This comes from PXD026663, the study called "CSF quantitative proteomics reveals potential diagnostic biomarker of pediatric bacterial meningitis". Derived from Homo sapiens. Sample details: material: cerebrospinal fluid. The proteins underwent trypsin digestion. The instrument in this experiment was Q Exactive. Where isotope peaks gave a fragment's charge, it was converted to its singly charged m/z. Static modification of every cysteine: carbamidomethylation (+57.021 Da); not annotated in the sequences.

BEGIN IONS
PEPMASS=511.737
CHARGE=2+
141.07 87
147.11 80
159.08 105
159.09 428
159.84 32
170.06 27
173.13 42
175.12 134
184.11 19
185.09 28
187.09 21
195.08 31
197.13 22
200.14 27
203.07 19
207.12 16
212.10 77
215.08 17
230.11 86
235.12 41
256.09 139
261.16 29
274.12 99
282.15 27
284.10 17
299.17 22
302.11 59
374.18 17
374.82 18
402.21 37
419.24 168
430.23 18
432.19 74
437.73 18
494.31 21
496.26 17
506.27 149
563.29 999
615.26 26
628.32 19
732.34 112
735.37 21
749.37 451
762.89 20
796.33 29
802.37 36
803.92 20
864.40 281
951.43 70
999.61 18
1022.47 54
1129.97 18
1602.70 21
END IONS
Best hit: ASDWGSPFR (near certain, 99%)
PTMs: none
Elemental formula: C46H63N13O14
Calculated monoisotopic mass: 1021.4617 Da
Bond coverage: 7 of 8
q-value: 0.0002
Protein: Protocadherin Fat 2 (FAT2, Q9NYQ8)
Protein positions: 535-543
Stretches of unproven order: P7-F8
Fragment annotation:
y1	175.12
y3	419.24
y4	506.27
y5	563.29
y5++	282.15
y6	749.37
y7	864.40
y8	951.43
b2	159.08
y3-NH3	402.21
y6-NH3	732.34
b2-H2O	141.07
b3-H2O	256.09
precursor	1022.47
SP internal	185.09
SD internal	203.07
DW-CO internal	274.12
DW internal	302.11
immonium W	159.09